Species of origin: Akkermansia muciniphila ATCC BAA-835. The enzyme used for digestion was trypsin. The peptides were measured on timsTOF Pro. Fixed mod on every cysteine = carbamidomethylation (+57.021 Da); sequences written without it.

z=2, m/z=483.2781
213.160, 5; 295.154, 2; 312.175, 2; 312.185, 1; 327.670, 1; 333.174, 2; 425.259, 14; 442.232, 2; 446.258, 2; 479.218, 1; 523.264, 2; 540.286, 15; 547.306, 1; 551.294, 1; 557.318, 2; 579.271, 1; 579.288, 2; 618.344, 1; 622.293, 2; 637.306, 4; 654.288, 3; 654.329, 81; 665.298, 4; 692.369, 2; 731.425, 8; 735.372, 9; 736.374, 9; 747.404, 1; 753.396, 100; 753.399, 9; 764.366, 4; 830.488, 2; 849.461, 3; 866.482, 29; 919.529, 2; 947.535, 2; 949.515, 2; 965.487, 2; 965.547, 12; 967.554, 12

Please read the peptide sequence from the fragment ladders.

The neutral mass is 964.542 Da for the 2+ precursor at m/z 483.2781.

Here is the y series, read from the C-terminus and starting from water plus a proton (19.018):
y2 312.175: +293.157 = tentatively H + R, order unknown
y3 425.259: +113.084 = L/I
y4 540.286: +115.027 = D
y5 654.329: +114.043 = N
y6 753.399: +99.070 = V
y7 866.482: +113.083 = L/I
Subtract the last y ion from the whole peptide (MH+): 99.07 = V

What the steps support is VLVNDL[293.157 Da]; they leave the rest open. Leu and Ile weigh the same, so both are written L.

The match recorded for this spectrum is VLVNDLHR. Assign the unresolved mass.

293.157 Da is HR, whose residues add up to 293.160.
Total: 964.545 Da calculated, 964.542 Da from the precursor.

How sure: firm
Fragment assignments:
ion	m/z
b(2)	213.160
y(2)-NH3	295.154
y(2)	312.175
y(5)(2+)	327.670
y(3)	425.259
y(4)-NH3	523.264
y(4)	540.286
y(5)-NH3	637.306
y(5)	654.329
y(6)-NH3	736.374
y(6)	753.399
y(7)-NH3	849.461
y(7)	866.482
prec	965.547